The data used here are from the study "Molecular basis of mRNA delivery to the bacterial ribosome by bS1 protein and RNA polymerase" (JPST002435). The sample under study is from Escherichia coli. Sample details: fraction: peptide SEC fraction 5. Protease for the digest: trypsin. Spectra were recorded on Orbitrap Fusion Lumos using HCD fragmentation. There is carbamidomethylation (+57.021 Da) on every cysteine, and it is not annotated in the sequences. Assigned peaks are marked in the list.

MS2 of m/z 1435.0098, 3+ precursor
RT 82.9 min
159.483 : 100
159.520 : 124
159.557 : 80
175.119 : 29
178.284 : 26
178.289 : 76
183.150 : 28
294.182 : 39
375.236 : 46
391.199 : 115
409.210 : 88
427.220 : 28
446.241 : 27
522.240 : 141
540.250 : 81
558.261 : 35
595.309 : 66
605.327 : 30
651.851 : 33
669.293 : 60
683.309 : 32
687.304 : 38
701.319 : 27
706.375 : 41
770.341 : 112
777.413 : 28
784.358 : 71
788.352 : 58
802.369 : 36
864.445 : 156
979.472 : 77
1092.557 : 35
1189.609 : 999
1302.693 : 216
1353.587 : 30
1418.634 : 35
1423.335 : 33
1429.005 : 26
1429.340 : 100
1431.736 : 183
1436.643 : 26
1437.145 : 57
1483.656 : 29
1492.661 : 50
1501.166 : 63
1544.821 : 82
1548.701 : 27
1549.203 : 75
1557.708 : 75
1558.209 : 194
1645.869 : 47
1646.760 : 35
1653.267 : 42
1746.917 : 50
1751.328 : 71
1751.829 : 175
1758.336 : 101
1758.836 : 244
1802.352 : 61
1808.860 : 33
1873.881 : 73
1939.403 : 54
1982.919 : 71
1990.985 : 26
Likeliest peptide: unassigned
Neutral mass: 4302.008 Da